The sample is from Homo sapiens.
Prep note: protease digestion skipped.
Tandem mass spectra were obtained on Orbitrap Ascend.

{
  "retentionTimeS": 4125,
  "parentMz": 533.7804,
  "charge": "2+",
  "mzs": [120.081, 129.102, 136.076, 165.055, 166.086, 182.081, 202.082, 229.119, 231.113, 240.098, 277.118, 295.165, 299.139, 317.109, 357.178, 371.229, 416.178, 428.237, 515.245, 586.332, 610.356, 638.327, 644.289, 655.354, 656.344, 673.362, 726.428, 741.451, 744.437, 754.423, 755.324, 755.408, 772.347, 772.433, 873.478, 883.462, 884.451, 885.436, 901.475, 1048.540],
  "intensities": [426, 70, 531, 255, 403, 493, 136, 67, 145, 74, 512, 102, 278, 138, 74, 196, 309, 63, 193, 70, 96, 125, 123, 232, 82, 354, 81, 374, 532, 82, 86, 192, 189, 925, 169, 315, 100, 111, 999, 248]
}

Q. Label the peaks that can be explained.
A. 901.475: b8, 772.433: b7, 744.437: a7, 277.118: y2-H2O, 120.081: F immonium, 166.086: y1, 673.362: b6, 883.462: b8-H2O, 655.354: b6-H2O, 755.408: b7-NH3, 873.478: a8, 884.451: b8-NH3, 754.423: b7-H2O, 586.332: b5, 229.119: internal VE

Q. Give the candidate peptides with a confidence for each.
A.
* QTRSLSVEF [0.99]

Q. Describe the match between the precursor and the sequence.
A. The m/z calculates to 533.7800, so the error is +0.7 ppm.

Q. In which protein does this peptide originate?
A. Extracellular sulfatase Sulf-1 (SULF1, Q8IWU6), residues 542 to 550.

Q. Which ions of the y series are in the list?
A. y1.

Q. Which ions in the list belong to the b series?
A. b5, b6, b7 and b8.